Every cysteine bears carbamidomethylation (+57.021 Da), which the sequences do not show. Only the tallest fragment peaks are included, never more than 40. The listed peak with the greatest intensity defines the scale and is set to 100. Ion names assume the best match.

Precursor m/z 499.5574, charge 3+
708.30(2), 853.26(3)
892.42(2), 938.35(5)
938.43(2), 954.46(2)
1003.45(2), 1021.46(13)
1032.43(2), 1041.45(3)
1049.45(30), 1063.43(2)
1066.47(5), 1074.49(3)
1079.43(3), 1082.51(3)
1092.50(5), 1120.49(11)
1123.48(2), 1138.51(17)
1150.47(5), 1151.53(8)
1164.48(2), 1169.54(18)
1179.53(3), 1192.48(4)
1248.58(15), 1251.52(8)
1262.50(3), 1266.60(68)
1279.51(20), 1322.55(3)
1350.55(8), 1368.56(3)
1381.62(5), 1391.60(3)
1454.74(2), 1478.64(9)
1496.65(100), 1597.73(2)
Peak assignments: no ion series assigned
Rank 1: no confident match

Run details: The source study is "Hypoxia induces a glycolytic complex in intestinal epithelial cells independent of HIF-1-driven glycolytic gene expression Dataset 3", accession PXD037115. Sampled organism(s): Homo sapiens. The study asks how hypoxia promotes glycolysis beyond HIF-1-driven transcription of glycolytic enzymes. Rate-limiting glycolytic enzymes were immunoprecipitated from Caco-2 intestinal epithelial cells kept in normoxia or hypoxia (1% O2), and their interactomes were analysed by mass spectrometry. Sample conditions: strain: Caco-2; material: cells. Digestion: trypsin. The instrument was Q Exactive. Fragment m/z values are singly charged equivalents where a charge could be assigned, and as recorded otherwise.